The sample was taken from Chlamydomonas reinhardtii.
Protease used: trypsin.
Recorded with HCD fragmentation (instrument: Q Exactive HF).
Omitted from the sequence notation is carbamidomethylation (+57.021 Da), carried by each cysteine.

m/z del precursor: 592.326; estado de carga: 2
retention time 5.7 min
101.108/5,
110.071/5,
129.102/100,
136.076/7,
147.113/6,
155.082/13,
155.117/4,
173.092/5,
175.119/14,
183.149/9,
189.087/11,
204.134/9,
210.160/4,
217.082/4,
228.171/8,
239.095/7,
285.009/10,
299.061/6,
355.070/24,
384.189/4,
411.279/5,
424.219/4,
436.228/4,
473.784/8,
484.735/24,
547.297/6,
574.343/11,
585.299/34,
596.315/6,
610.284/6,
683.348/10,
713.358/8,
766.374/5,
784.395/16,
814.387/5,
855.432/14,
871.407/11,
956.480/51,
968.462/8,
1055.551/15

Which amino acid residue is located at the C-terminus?
Arginine (R)

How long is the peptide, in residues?
The peptide is 11 residues long.

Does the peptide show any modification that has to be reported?
No, there is none to report.

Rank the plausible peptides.
- KVTAAQPSPER [99%]

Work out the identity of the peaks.
956.480 is y9; 585.299 is y5; 784.395 is y7; 1055.551 is y10; 175.119 is y1; 855.432 is y8; 713.358 is y6; 228.171 is b2; 101.108 is a1; 384.189 is y3-NH3; 210.160 is b2-H2O

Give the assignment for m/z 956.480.
m/z 956.480 = y9; the last 9 residues (TAAQPSPER), charge 1+.

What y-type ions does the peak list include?
y1, y5, y6, y7, y8, y9 and y10.